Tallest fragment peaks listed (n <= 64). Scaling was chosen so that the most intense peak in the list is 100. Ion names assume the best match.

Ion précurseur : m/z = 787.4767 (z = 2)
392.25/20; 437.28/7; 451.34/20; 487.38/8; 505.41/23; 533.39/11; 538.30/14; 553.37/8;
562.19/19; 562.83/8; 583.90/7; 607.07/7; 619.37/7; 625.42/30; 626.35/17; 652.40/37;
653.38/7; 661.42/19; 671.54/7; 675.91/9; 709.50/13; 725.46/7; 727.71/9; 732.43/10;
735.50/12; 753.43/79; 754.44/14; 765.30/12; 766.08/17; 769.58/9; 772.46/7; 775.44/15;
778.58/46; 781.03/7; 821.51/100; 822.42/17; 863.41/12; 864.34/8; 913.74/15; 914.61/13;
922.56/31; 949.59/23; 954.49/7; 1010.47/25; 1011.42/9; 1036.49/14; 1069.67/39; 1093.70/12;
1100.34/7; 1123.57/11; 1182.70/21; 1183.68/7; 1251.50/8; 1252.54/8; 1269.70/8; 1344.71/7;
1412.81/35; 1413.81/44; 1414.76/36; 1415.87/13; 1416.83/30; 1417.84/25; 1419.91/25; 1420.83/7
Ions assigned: y1 +K(+304.21) 451.34; y2 +S 538.30; y3 +S 625.42; y5 +PV 821.51; y6 +T 922.56; y7 +F 1069.67; y8 +I 1182.70; b1 +(+304.21)-S 392.25; b2 +I 505.41; b3 +F 652.40; b4 +T 753.43; b6 +PV 949.59; b7 +S 1036.49; b8 +S 1123.57; b2-H2O 487.38; b4-H2O 735.50; a4 725.46; prec-H2O^2 778.58; b3 isotope 653.38; b4 isotope 754.44; y5 isotope 822.42; y8 isotope 1183.68
Proposed peptide: (+304.21)-SIFTPVSSK(+304.21)
Match probability: 99%
Also possible: none
Mods: a TMTpro tag on the N-terminus and a TMTpro tag on K9
Elemental formula: C60[13C]14H122N12[15N]4O20
Intensity explained: 50%
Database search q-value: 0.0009
Protein: Adhesion G protein-coupled receptor B3 (ADGRB3, O60242)
Protein's organism: Homo sapiens

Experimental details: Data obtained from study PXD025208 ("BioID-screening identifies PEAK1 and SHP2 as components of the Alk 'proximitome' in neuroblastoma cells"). Species sampled: Homo sapiens. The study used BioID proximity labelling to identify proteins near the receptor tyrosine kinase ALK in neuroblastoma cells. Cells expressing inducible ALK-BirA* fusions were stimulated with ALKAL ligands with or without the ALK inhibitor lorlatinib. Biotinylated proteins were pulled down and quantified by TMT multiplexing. Streptavidin pull-down of biotinylated proteins, on-bead LysC/trypsin digestion, TMTpro 16-plex labelling, high-pH reversed-phase fractionation into 5 fractions; nanoLC C18 on Orbitrap Fusion Lumos, SPS-MS3 reporter quantitation. Sample conditions: strain: neuroblastoma cell line expressing inducible ALK-BirA*; material: cells; extract: streptavidin pull-down of biotinylated proteins. Cleaved with trypsin. Measured on Orbitrap Fusion Lumos (CID). The fragment scans are low resolution (about ±0.5 m/z).